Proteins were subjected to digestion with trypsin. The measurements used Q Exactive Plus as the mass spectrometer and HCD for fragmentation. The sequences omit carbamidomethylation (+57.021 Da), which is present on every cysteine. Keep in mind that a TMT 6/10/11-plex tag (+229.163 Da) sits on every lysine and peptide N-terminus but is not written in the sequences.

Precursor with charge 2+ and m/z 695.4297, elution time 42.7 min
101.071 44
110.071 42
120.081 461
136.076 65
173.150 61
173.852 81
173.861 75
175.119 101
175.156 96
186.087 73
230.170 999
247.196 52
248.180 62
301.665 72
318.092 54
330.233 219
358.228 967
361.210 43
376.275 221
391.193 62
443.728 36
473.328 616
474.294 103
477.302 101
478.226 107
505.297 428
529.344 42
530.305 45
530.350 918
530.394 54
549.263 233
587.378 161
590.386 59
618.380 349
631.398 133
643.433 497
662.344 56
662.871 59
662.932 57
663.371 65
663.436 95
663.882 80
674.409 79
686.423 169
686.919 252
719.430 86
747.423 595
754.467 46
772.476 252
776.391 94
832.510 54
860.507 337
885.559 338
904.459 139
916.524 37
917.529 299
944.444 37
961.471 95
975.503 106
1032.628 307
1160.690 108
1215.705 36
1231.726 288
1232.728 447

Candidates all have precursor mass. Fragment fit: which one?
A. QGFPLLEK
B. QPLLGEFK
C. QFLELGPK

Option C. Count the b and y ions that match: 3 for A, 3 for B and 13 for C.

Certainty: high, 99%
Ions assigned: imm Q at 101.071; imm F at 120.081; whole tag at 230.170; a1 at 330.233; b1 at 358.228; y1 at 376.275; y2 at 473.328; a2 at 477.302; b2 at 505.297; y3 at 530.350; a3 at 590.386; b3 at 618.380; y4 at 643.433; parent-18^2+ at 686.423; parent-17^2+ at 686.919; a4 at 719.430; b4 at 747.423; y5-18 at 754.467; y5 at 772.476; a5 at 832.510; b5 at 860.507; y6 at 885.559; b6 at 917.529; y7 at 1032.628